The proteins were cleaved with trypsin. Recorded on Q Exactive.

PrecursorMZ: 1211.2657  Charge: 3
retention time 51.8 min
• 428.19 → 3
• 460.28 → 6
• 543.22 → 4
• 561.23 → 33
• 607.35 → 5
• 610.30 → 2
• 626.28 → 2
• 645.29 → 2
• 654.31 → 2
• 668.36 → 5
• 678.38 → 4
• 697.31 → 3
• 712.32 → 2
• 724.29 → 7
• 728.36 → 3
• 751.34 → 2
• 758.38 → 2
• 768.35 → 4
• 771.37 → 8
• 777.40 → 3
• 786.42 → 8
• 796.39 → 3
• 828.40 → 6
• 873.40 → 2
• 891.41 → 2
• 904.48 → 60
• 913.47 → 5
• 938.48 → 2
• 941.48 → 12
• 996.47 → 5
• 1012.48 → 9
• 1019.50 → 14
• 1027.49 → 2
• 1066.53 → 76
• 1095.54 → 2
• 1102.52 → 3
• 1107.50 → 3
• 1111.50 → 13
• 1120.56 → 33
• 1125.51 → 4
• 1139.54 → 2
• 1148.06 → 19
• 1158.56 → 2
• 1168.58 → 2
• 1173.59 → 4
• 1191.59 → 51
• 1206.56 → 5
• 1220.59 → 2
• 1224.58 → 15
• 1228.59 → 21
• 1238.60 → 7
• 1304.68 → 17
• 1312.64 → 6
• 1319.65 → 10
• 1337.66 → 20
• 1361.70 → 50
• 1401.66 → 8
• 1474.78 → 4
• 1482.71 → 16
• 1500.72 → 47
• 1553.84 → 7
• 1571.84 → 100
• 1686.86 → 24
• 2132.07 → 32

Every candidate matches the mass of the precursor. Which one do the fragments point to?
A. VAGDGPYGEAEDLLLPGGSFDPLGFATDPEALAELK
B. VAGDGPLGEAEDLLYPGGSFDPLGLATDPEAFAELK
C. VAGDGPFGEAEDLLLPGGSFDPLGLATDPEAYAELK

B, peptide VAGDGPLGEAEDLLYPGGSFDPLGLATDPEAFAELK.

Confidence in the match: 99%
Peaks accounted for: y15 (1571.84); y21++ (1066.53); y8 (904.48); y11 (1191.59); y13 (1361.70); b15 (1500.72); y10 (1120.56); int. PGGSFD (561.23); y21 (2132.07); y16 (1686.86); b14 (1337.66); y22++ (1148.06); y12 (1304.68); b15-H2O (1482.71); b13 (1224.58); y9 (1019.50); b12 (1111.50); b14-H2O (1319.65); y15++ (786.42); y15-H2O (1553.84); y4 (460.28); y5 (607.35); b11 (996.47); b13-H2O (1206.56); y11-H2O (1173.59); y14 (1474.78); y6 (678.38); b9 (796.39); y22-NH3++ (1139.54); int. PEAFAE (645.29)